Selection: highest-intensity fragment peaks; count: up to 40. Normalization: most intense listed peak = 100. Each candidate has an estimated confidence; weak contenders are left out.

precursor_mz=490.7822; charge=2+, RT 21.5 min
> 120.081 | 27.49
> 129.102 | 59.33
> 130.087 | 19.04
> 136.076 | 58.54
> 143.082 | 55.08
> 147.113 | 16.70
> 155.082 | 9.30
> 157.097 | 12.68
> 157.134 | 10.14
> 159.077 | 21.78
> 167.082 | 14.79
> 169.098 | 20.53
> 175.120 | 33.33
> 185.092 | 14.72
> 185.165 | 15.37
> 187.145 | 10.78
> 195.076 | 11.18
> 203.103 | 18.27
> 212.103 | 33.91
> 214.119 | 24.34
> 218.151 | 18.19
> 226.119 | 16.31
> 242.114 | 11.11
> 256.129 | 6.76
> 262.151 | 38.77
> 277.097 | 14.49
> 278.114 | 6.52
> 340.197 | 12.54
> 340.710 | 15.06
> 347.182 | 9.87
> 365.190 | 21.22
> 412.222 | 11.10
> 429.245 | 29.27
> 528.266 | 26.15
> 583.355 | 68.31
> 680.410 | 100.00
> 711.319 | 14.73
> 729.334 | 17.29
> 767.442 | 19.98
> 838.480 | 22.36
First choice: AAASPPTPIR
Reliability: 99%
Molecular formula: C43H73N13O13 | Precursor mass error: +4.9 ppm | Cleavages seen: 5 of 9 | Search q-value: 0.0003 | Protein: Isoform A of Proline/serine-rich coiled-coil protein 1 (PSRC1, Q6PGN9-2) | Location: 209-218 | Taxon: Homo sapiens | Order not fixed by the main ion series: P6-I9
Explained peaks: 680.410 is y6, 583.355 is y5, 143.082 is b2, 175.120 is y1, 214.119 is b3, 838.480 is y8, 767.442 is y7, 340.710 is y6++, 256.129 is int(ASP)

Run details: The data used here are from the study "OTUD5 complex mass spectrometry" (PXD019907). Derived from Homo sapiens. Sample conditions: strain: Hep3B; material: nuclear extract; genotype: stable Flag-OTUD5 overexpression; treatment: bait: Flag-OTUD5; medium: DMEM with 10% FBS; extract: anti-Flag M2 immunoprecipitation. Enzymatic digestion was performed using trypsin. Spectra from Q Exactive HF, fragmentation method HCD.